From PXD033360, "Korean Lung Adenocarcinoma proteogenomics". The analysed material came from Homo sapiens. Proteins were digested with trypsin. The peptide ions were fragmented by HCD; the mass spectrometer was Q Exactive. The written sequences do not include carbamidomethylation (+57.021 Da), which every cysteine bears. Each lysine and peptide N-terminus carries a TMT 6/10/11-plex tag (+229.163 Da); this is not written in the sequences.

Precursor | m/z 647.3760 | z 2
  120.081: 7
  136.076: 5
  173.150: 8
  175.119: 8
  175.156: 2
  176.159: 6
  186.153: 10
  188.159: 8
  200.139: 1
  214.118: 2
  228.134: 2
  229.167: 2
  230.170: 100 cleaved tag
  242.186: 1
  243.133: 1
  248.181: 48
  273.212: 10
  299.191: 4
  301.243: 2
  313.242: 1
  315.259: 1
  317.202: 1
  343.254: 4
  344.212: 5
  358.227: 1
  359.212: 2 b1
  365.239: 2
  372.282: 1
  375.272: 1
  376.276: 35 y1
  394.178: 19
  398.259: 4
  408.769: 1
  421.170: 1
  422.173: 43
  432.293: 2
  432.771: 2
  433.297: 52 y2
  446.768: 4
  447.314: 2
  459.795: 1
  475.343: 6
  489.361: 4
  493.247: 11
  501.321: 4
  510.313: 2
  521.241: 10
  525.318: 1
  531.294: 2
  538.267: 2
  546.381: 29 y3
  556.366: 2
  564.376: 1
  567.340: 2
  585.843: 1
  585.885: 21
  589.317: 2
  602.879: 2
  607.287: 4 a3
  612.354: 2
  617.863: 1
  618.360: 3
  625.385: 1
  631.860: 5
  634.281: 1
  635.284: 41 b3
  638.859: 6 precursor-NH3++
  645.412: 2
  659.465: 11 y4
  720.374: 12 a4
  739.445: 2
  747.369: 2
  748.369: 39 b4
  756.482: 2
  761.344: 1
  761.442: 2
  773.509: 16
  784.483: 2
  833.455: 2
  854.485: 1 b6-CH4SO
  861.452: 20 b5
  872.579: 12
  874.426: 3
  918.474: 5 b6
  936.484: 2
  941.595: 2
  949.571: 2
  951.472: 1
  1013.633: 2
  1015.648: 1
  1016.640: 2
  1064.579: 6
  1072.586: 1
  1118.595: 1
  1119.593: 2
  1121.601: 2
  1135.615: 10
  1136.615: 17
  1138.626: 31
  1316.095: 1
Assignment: EM[Oxidation]ELLGK
Match probability: 0.95
Elemental formula: C51[13C]8H102N10[15N]2O17S
Bonds covered: 5 of 6
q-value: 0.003
Source protein: Autophagy-related protein 16-1 (ATG16L1, Q676U5)
Location: 484-490
Protein's organism: Homo sapiens